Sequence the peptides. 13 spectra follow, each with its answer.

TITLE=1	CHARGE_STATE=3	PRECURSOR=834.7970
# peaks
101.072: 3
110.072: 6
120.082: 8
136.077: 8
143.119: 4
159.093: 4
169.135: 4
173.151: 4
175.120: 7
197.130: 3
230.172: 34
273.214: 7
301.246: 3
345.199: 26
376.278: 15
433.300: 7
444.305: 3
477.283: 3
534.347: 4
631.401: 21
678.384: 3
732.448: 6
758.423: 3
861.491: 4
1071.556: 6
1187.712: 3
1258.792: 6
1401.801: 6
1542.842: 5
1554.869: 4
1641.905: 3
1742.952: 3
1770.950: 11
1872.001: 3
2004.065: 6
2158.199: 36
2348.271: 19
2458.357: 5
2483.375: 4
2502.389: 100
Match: (+229.16)-DPFGIRPLC(+57.02)LGSVETPTGK(+229.16)
Probability correct: 90%
Alternative assignments: none in contention
Backbone bonds with an ion: 8 of 18 | Residues whose order the peaks leave open: P2-S12
Fragment assignments: 120.082: imm(F) | 230.172: cleaved tag | 345.199: b1 | 376.278: y1 | 433.300: y2 | 534.347: y3 | 631.401: y4 | 732.448: y5 | 861.491: y6 | 1542.842: b12 | 1641.905: b13 | 1742.952: a14 | 1770.950: b14 | 1872.001: b15 | 2158.199: y18 | 2502.389: prec

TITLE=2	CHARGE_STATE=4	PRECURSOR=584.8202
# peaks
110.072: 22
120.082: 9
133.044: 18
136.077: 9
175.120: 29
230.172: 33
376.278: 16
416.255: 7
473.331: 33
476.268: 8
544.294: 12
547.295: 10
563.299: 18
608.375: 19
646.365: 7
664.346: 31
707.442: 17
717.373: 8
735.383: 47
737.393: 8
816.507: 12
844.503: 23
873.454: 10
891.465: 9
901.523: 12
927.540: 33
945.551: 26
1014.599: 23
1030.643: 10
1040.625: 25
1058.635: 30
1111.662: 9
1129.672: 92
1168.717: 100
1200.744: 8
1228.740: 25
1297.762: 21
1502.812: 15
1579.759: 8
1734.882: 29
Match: (+229.16)-ALGHVHTLAVC(+57.02)NVATSAMVR
Probability correct: 99%
Alternative assignments: none in contention
Backbone bonds with an ion: 13 of 19 | Residues whose order the peaks leave open: A1-H4, C11-N12, A17-V19
Fragment assignments: 110.072: imm(H) | 133.044: imm(C(cam)) | 175.120: y1 | 230.172: cleaved tag | 476.268: y4 | 563.299: y5 | 608.375: b4 | 664.346: y6 | 707.442: b5 | 717.373: y7-H2O | 735.383: y7 | 816.507: a6 | 844.503: b6 | 927.540: b7-H2O | 945.551: b7 | 1030.643: a8 | 1040.625: b8-H2O | 1058.635: b8 | 1111.662: b9-H2O | 1129.672: b9 | 1200.744: a10 | 1228.740: b10 | 1502.812: b12

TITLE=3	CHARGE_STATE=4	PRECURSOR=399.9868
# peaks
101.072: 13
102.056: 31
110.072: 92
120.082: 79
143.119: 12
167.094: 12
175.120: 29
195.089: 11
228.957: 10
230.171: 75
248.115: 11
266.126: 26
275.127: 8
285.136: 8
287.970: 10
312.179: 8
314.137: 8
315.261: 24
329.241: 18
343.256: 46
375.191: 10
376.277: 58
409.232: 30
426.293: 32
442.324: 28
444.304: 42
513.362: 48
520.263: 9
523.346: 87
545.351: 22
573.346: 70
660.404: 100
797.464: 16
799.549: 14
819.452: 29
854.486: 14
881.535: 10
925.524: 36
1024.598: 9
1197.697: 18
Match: (+229.16)-ITEVAGHHFK(+229.16)
Probability correct: 99%
Alternative assignments: none in contention
Backbone bonds with an ion: 9 of 9 | Residues whose order the peaks leave open: none
Fragment assignments: 102.056: imm(E) | 110.072: imm(H) | 120.082: imm(F) | 167.094: internal-GH-CO | 195.089: internal-GH | 230.171: cleaved tag | 266.126: internal-AGH | 275.127: internal-HH | 285.136: internal-HF | 315.261: a1 | 343.256: b1 | 376.277: y1 | 426.293: b2-H2O | 444.304: b2 | 523.346: y2 | 545.351: a3 | 573.346: b3 | 660.404: y3 | 797.464: y4 | 854.486: y5 | 925.524: y6 | 1024.598: y7

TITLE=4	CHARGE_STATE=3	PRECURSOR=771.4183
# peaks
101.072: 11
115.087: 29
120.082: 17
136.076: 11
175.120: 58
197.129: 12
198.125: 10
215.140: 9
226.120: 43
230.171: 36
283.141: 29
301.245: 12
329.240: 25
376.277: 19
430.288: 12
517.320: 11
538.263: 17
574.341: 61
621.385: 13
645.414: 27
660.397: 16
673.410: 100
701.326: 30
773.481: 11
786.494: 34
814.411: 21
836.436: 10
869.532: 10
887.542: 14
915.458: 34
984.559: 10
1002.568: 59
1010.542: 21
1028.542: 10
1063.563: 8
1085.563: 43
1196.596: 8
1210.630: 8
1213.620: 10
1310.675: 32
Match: (+229.16)-VTSGVLTDPQGLTLYTFDR
Probability correct: 99%
Alternative assignments: none in contention
Backbone bonds with an ion: 16 of 18 | Residues whose order the peaks leave open: T16-D18
Fragment assignments: 101.072: imm(Q) | 120.082: imm(F) | 136.076: imm(Y) | 175.120: y1 | 197.129: internal-LT-H2O | 198.125: internal-PQ-CO | 215.140: internal-LT | 226.120: internal-PQ | 230.171: cleaved tag | 283.141: internal-PQG | 301.245: a1 | 329.240: b1 | 430.288: b2 | 517.320: b3 | 538.263: y4 | 574.341: b4 | 645.414: a5 | 673.410: b5 | 701.326: y5 | 786.494: b6 | 814.411: y6 | 869.532: b7-H2O | 887.542: b7 | 915.458: y7 | 984.559: b8-H2O | 1002.568: b8 | 1028.542: y8 | 1085.563: y9 | 1196.596: y10-NH3 | 1213.620: y10 | 1310.675: y11

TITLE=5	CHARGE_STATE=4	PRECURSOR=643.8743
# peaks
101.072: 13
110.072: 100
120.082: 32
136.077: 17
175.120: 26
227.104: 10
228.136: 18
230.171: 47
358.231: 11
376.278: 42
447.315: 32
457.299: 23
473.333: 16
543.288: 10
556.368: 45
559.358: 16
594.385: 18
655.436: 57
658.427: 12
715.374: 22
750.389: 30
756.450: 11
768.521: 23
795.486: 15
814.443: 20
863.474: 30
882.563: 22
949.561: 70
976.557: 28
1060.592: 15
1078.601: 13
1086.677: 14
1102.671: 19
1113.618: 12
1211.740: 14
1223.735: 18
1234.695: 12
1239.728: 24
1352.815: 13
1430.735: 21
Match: (+229.16)-QVVVLNLGSQAGVEPGHVLALSR
Probability correct: 99%
Alternative assignments: none in contention
Backbone bonds with an ion: 13 of 22 | Residues whose order the peaks leave open: L7-A11, G12-V13, P15-G16, L19-S22
Fragment assignments: 101.072: imm(Q) | 110.072: imm(H) | 175.120: y1 | 227.104: internal-EP | 228.136: internal-LN | 230.171: cleaved tag | 358.231: b1 | 457.299: b2 | 556.368: b3 | 559.358: y5 | 655.436: b4 | 658.427: y6 | 768.521: b5 | 795.486: y7 | 882.563: b6 | 949.561: y9 | 1060.592: y10-H2O | 1078.601: y10 | 1234.695: y12

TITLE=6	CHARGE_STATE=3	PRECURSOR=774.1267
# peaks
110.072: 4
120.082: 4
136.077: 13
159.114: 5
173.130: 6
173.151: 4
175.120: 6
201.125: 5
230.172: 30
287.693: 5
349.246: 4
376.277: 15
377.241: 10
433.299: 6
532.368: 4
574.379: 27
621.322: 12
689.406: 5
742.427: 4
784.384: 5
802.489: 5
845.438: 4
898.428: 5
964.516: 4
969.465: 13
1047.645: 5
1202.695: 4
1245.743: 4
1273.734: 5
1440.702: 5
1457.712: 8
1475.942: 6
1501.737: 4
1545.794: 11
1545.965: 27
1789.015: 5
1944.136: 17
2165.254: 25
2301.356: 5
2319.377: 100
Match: (+229.16)-FPQAGDK(+229.16)APAFSLVGK(+229.16)
Probability correct: 90%
Alternative assignments: none in contention
Backbone bonds with an ion: 7 of 15 | Residues whose order the peaks leave open: P2-D6, P9-L13
Fragment assignments: 120.082: imm(F) | 230.172: cleaved tag | 349.246: a1 | 376.277: y1 | 377.241: b1 | 433.299: y2 | 532.368: y3 | 845.438: b6 | 1047.645: y8 | 1202.695: b7 | 1245.743: a8 | 1273.734: b8 | 1475.942: y10 | 1789.015: b13 | 1944.136: y15

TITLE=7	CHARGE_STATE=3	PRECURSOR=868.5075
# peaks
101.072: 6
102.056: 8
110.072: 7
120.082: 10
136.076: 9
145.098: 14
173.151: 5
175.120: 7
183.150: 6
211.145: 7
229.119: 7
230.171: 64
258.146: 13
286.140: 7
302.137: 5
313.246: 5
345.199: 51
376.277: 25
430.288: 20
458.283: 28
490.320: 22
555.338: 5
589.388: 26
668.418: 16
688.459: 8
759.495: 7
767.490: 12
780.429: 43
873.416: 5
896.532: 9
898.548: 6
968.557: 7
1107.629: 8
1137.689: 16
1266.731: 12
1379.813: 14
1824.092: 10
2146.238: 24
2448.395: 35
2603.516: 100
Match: (+229.16)-DIPIVEQTVLEK(+229.16)PFC(+57.02)K(+229.16)
Probability correct: 99%
Alternative assignments: none in contention
Backbone bonds with an ion: 11 of 15 | Residues whose order the peaks leave open: Q7-V9, P13-C15
Fragment assignments: 101.072: imm(Q) | 102.056: imm(E) | 120.082: imm(F) | 183.150: internal-IP-CO | 211.145: internal-IP | 229.119: internal-VE | 230.171: cleaved tag | 345.199: b1 | 376.277: y1 | 430.288: a2 | 458.283: b2 | 555.338: b3 | 668.418: b4 | 767.490: b5 | 780.429: y4 | 896.532: b6 | 968.557: y12^2+ | 1107.629: b8-H2O | 1137.689: y5 | 1266.731: y6 | 1379.813: y7 | 1824.092: b12 | 2146.238: y14 | 2603.516: prec

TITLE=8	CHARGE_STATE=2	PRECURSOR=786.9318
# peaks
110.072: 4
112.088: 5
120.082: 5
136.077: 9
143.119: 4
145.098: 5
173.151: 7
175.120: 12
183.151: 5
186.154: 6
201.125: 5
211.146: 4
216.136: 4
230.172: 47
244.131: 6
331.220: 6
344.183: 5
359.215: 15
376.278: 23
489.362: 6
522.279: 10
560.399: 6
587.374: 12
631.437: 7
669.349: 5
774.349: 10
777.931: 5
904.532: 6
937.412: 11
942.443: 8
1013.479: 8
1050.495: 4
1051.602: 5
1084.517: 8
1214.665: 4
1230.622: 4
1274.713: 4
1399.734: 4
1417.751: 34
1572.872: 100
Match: (+229.16)-EYFSGEAALK(+229.16)
Probability correct: 90%
Alternative assignments: none in contention
Backbone bonds with an ion: 7 of 9 | Residues whose order the peaks leave open: S4-E6
Fragment assignments: 120.082: imm(F) | 136.077: imm(Y) | 230.172: cleaved tag | 331.220: a1 | 359.215: b1 | 376.278: y1 | 489.362: y2 | 522.279: b2 | 560.399: y3 | 631.437: y4 | 669.349: b3 | 777.931: prec-H2O^2+ | 904.532: y7 | 942.443: b6 | 1013.479: b7 | 1051.602: y8 | 1084.517: b8 | 1214.665: y9 | 1572.872: prec

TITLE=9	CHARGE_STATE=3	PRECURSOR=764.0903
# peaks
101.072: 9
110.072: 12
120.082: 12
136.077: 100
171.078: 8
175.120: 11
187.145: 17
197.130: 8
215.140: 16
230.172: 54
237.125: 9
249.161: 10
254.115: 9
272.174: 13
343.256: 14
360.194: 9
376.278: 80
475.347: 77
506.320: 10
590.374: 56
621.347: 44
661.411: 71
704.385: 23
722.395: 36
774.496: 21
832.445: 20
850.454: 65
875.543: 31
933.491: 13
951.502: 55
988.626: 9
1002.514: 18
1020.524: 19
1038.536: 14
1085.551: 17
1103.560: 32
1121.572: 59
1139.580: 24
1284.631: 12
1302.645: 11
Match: (+229.16)-LYDTQTSTYITLADVK(+229.16)
Probability correct: 99%
Alternative assignments: none in contention
Backbone bonds with an ion: 15 of 15 | Residues whose order the peaks leave open: none
Fragment assignments: 101.072: imm(Q) | 136.077: imm(Y) | 187.145: internal-IT-CO | 197.130: internal-IT-H2O | 215.140: internal-IT | 230.172: cleaved tag | 343.256: b1 | 376.278: y1 | 475.347: y2 | 506.320: b2 | 590.374: y3 | 621.347: b3 | 661.411: y4 | 704.385: b4-H2O | 722.395: b4 | 774.496: y5 | 832.445: b5-H2O | 850.454: b5 | 875.543: y6 | 933.491: b6-H2O | 951.502: b6 | 988.626: y7 | 1020.524: b7-H2O | 1038.536: b7 | 1121.572: b8-H2O | 1139.580: b8 | 1284.631: b9-H2O | 1302.645: b9

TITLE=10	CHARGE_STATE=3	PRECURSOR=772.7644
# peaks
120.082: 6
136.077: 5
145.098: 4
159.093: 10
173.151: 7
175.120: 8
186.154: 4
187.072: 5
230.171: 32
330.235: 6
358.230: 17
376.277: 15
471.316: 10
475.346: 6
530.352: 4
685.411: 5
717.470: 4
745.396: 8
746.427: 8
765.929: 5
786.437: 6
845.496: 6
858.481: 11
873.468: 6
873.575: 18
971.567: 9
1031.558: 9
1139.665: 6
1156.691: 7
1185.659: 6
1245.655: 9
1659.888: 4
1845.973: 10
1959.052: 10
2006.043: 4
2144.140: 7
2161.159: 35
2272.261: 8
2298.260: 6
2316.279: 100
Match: (+229.16)-QIWESWTPADREIVK(+229.16)
Probability correct: 99%
Alternative assignments: none in contention
Backbone bonds with an ion: 10 of 14 | Residues whose order the peaks leave open: W6-T7, P8-D10, E12-I13
Fragment assignments: 159.093: imm(W) | 230.171: cleaved tag | 330.235: a1 | 358.230: b1 | 376.277: y1 | 471.316: b2 | 475.346: y2 | 717.470: y4 | 765.929: y11^2+ | 786.437: b4 | 873.468: b5 | 873.575: y5 | 971.567: y6-NH3 | 1139.665: y8-NH3 | 1156.691: y8 | 1659.888: y12 | 1845.973: y13 | 1959.052: y14 | 2316.279: prec

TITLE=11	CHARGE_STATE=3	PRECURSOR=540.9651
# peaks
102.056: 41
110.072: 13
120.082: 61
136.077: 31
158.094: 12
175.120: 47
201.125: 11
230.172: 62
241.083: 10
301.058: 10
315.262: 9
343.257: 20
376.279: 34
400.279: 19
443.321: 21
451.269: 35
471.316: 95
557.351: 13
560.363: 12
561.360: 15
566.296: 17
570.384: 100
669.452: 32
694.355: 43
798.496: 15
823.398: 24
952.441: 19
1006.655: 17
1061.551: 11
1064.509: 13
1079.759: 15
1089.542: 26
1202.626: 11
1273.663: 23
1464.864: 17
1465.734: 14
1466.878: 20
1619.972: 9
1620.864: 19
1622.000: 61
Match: (+229.16)-LGAVVEEGADYLR
Probability correct: 99%
Alternative assignments: none in contention
Backbone bonds with an ion: 10 of 12 | Residues whose order the peaks leave open: G8-A9, Y11-L12
Fragment assignments: 102.056: imm(E) | 136.077: imm(Y) | 158.094: y1-NH3 | 175.120: y1 | 230.172: cleaved tag | 315.262: a1 | 343.257: b1 | 400.279: b2 | 443.321: a3 | 451.269: y3 | 471.316: b3 | 566.296: y4 | 570.384: b4 | 669.452: b5 | 694.355: y6 | 798.496: b6 | 823.398: y7 | 952.441: y8

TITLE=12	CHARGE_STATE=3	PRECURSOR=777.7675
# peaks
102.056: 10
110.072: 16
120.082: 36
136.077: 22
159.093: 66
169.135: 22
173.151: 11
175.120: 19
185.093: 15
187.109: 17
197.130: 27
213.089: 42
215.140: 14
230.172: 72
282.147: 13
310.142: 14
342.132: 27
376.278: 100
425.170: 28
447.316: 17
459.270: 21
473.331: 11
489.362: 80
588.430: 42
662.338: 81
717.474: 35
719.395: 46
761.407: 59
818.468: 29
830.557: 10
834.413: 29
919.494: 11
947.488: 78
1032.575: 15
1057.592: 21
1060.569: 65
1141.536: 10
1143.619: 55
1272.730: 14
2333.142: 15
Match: (+229.16)-FVQDVVGTLPVLPYDAAAAR
Probability correct: 90%
Alternative assignments: none in contention
Backbone bonds with an ion: 7 of 19 | Residues whose order the peaks leave open: F1-D4, V6-L9, P10-V11, P13-D15
Fragment assignments: 120.082: imm(F) | 136.077: imm(Y) | 175.120: y1 | 230.172: cleaved tag | 459.270: y5 | 719.395: b4 | 818.468: b5 | 834.413: y8 | 919.494: y18-H2O^2+ | 947.488: y9 | 1057.592: b8-H2O | 1143.619: y11

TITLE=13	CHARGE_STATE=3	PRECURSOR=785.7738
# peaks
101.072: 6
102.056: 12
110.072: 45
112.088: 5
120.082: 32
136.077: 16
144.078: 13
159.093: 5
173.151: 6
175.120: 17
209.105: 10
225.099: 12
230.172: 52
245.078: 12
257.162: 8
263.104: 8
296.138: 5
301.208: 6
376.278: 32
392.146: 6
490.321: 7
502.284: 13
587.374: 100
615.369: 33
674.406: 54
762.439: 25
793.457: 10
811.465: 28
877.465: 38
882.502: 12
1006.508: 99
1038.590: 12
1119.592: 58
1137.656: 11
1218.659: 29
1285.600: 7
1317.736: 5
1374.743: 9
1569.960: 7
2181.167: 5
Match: (+229.16)-ASNIFDELVVGVAHSPNK(+229.16)
Probability correct: 99%
Alternative assignments: none in contention
Backbone bonds with an ion: 16 of 17 | Residues whose order the peaks leave open: S2-N3
Fragment assignments: 102.056: imm(E) | 110.072: imm(H) | 120.082: imm(F) | 209.105: internal-AH | 225.099: internal-HS | 230.172: cleaved tag | 245.078: internal-DE | 263.104: internal-FD | 296.138: internal-AHS | 301.208: b1 | 376.278: y1 | 392.146: internal-FDE | 490.321: y2 | 502.284: b3 | 587.374: y3 | 615.369: b4 | 674.406: y4 | 762.439: b5 | 793.457: y5-H2O | 811.465: y5 | 877.465: b6 | 882.502: y6 | 1006.508: b7 | 1038.590: y8 | 1119.592: b8 | 1137.656: y9 | 1218.659: b9 | 1317.736: b10 | 1374.743: b11

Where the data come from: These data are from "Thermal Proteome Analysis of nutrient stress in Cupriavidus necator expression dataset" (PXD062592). Taxonomy: Cupriavidus necator H16. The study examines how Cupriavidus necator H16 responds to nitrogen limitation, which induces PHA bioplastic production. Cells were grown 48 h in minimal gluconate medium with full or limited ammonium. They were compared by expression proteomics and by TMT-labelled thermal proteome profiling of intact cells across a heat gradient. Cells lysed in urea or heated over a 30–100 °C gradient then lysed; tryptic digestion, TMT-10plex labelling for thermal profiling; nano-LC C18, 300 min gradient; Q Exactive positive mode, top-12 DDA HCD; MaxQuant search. Digest: trypsin. Which instrument? Q Exactive. Where isotope peaks gave a fragment's charge, it was converted to its singly charged m/z.